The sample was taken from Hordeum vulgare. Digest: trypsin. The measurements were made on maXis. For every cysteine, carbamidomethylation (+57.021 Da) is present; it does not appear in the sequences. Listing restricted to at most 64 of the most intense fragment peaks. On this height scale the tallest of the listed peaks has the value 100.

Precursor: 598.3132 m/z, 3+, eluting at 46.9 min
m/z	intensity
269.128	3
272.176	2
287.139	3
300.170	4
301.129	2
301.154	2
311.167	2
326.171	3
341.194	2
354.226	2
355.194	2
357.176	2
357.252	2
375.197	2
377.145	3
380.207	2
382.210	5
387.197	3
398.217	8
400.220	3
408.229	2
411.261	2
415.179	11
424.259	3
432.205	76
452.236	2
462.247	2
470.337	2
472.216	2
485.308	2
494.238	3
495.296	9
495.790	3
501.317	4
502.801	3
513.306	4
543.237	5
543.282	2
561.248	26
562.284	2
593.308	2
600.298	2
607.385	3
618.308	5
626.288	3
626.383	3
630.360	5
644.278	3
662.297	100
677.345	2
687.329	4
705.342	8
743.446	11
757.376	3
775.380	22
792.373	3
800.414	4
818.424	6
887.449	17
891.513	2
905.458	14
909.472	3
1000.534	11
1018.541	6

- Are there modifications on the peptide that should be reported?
  Nope.

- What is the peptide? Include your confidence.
  1) IFHYGSISLITEPCR - firm

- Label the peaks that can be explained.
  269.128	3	unknown
272.176	2	unknown
287.139	3	unknown
300.170	4	unknown
301.129	2	int HY
301.154	2	unknown
311.167	2	unknown
326.171	3	unknown
341.194	2	unknown
354.226	2	unknown
355.194	2	unknown
357.176	2	unknown
357.252	2	unknown
375.197	2	unknown
377.145	3	unknown
380.207	2	b3-H2O
382.210	5	unknown
387.197	3	unknown
398.217	8	b3
400.220	3	unknown
408.229	2	unknown
411.261	2	unknown
415.179	11	y3-NH3
424.259	3	unknown
432.205	76	y3
452.236	2	unknown
462.247	2	unknown
470.337	2	unknown
472.216	2	unknown
485.308	2	unknown
494.238	3	unknown
495.296	9	unknown
495.790	3	unknown
501.317	4	unknown
502.801	3	unknown
513.306	4	unknown
543.237	5	y4-H2O
543.282	2	unknown
561.248	26	y4
562.284	2	unknown
593.308	2	unknown
600.298	2	b5-H2O
607.385	3	unknown
618.308	5	b5
626.288	3	unknown
626.383	3	unknown
630.360	5	unknown
644.278	3	unknown
662.297	100	y5
677.345	2	a6
687.329	4	b6-H2O
705.342	8	b6
743.446	11	unknown
757.376	3	y6-H2O
775.380	22	y6
792.373	3	unknown
800.414	4	b7-H2O
818.424	6	b7
887.449	17	b8-H2O
891.513	2	unknown
905.458	14	b8
909.472	3	unknown
1000.534	11	b9-H2O
1018.541	6	b9

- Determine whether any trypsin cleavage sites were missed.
  Missed cleavages: none.

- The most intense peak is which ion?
  Ion y5 is the peak at m/z 662.297: the last 5 residues (TEPCR), charge 1+.

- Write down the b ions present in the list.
  b3, b5, b6, b7, b8 and b9.